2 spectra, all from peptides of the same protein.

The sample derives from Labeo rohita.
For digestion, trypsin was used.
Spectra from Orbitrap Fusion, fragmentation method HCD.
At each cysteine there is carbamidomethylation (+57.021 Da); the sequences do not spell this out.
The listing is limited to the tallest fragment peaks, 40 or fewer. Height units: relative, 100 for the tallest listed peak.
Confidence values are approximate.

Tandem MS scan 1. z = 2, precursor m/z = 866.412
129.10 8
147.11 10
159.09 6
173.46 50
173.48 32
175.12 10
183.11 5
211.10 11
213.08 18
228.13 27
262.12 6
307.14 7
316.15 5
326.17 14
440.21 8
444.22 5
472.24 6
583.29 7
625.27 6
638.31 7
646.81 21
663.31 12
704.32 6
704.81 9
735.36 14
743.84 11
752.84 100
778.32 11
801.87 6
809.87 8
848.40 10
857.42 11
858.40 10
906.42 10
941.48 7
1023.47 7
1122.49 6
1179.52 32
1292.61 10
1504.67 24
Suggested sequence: LNPDIGTDKDSENWK, confident
Fragment annotation: y1+ 147.11, y5+ 663.31, y6+ 778.32, y7+ 906.42, y9+ 1122.49, y10+ 1179.52, y11+ 1292.61, y11++ 646.81, y12++ 704.32, y13+ 1504.67, y13++ 752.84, y14++ 809.87, b2+ 228.13, b4+ 440.21, y1-H2O+ 129.10, y13-H2O++ 743.84, b2-NH3+ 211.10, int PD 213.08, int PDI 326.17, imm. W 159.09

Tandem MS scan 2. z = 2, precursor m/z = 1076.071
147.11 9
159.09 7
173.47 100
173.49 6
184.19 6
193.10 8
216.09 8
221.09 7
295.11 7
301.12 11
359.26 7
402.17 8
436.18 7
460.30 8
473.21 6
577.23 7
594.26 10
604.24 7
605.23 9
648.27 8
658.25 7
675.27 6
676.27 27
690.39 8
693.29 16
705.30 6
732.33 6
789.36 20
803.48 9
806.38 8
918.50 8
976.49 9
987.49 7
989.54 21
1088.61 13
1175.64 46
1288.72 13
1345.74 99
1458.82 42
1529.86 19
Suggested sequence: GYTNWAIGLSVADLTETLVK, confident
Fragment annotation: y1+ 147.11, y3+ 359.26, y4+ 460.30, y6+ 690.39, y7+ 803.48, y8+ 918.50, y9+ 989.54, y10+ 1088.61, y11+ 1175.64, y12+ 1288.72, y13+ 1345.74, y14+ 1458.82, y15+ 1529.86, b2+ 221.09, b4+ 436.18, b6+ 693.29, b7+ 806.38, b9+ 976.49, b5-H2O+ 604.24, b5-NH3+ 605.23, b6-NH3+ 676.27, b7-NH3+ 789.36, a2+ 193.10, int TN 216.09, int NW 301.12, int TNW 402.17, int TNWA 473.21, imm. W 159.09

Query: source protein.
L-lactate dehydrogenase (ROHU_026592, A0A498MKB6).

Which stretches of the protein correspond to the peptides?
LNPDIGTDKDSENWK (215-229), GYTNWAIGLSVADLTETLVK (247-266).

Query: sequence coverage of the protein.
Sequence coverage: 35/334 residues, 10%.